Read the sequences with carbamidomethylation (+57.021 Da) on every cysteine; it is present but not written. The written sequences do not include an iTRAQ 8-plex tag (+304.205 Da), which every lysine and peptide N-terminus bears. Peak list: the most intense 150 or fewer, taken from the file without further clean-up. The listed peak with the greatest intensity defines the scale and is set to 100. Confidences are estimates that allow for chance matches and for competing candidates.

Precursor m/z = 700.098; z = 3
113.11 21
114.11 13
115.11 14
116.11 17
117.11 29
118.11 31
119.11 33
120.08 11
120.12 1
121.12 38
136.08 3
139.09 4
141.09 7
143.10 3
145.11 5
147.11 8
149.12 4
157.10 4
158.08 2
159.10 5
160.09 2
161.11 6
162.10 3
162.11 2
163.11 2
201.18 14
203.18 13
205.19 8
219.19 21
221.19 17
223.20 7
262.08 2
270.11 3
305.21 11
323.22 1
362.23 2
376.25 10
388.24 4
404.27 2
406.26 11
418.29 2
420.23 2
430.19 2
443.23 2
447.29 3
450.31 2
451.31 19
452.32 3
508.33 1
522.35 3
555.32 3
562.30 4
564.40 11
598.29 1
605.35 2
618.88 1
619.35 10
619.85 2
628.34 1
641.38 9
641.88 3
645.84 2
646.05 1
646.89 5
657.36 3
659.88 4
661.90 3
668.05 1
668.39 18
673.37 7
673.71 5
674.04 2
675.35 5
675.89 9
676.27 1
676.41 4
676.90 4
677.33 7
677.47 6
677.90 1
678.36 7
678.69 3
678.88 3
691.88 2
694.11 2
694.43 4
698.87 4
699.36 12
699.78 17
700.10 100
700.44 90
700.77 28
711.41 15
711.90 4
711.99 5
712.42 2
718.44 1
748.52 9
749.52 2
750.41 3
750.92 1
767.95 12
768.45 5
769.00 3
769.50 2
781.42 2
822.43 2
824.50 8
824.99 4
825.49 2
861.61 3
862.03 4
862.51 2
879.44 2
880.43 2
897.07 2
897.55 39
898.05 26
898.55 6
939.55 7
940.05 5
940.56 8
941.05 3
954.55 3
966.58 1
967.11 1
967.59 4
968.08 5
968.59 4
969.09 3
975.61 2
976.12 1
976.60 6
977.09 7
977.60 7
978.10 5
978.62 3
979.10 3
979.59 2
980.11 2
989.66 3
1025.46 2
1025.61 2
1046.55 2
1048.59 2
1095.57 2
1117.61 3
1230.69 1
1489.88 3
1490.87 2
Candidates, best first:
1) AADDKQLAILK: 90%
Monoisotopic mass: 2097.2926 Da
Matched intensity: 52%
Backbone bonds with an ion: 10 of 10
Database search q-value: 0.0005
Species: Phaeodactylum tricornutum
Residues whose order the peaks leave open: none
Identified fragments: 451.31: y_1 | 564.40: y_2 | 677.47: y_3 | 748.52: y_4 | 861.61: y_5 | 989.66: y_6 | 769.00: y_8²⁺ | 862.03: y_10²⁺ | 376.25: b_1 | 447.29: b_2 | 562.30: b_3 | 677.33: b_4 | 555.32: b_5²⁺ | 619.35: b_6²⁺ | 675.89: b_7²⁺ | 711.41: b_8²⁺ | 767.95: b_9²⁺ | 824.50: b_10²⁺ | 694.11: p-H2O³⁺ | 694.43: p-NH3³⁺ | 700.10: p³⁺ | 305.21: tag ion | 113.11: reporter | 114.11: reporter | 115.11: reporter | 116.11: reporter | 117.11: reporter | 118.11: reporter | 119.11: reporter | 120.12: reporter | 121.12: reporter | 452.32: y_1 iso1 | 619.85: b_6²⁺ iso1 | 700.44: p³⁺ iso1 | 700.77: p³⁺ iso2 | 768.45: b_9²⁺ iso1 | 769.50: y_8²⁺ iso1

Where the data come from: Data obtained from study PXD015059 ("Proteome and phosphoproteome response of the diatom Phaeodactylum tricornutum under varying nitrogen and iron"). Taxonomy: Phaeodactylum tricornutum. Sample details: material: cells. Digestion protease: trypsin. Instrument used: LTQ Orbitrap Velos.